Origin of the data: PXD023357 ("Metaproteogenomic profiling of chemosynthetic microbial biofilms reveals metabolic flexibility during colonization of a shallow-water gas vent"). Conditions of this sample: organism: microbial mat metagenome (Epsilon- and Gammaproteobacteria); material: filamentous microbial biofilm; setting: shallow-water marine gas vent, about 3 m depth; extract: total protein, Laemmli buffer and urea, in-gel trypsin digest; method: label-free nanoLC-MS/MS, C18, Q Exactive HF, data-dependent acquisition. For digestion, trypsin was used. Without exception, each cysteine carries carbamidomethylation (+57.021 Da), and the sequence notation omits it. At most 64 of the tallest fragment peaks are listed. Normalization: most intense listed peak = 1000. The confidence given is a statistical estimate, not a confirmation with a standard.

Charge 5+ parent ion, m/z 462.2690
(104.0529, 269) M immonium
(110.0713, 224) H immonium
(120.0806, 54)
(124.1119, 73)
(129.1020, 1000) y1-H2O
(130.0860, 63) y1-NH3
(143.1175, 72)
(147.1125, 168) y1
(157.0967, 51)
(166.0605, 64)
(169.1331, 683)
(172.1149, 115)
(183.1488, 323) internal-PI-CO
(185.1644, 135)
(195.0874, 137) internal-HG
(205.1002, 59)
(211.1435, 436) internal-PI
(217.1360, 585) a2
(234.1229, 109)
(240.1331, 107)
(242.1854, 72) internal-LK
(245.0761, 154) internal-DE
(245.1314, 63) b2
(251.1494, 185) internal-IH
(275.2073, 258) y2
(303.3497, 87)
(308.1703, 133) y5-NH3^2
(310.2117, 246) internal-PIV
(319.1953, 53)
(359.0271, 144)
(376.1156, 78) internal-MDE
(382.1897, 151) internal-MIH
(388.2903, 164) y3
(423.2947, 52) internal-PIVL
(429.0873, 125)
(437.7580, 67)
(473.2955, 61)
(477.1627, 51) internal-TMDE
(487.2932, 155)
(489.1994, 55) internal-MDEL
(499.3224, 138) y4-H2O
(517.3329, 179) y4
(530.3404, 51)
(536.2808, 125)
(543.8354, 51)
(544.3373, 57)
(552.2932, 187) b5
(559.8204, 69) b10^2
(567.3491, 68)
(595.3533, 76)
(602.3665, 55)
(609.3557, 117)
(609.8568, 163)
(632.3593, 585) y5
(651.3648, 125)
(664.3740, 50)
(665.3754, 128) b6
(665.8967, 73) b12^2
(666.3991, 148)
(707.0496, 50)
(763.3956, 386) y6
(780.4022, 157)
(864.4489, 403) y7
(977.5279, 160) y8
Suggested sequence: LMIHGLVEKPIVLTMDELKK [98%]
Modifications: none; Chemical formula: C105H183N25O28S2; Theoretical neutral mass: 2306.3106 Da; Cleavages seen: 12 of 19; Observed mass: 2306.309 Da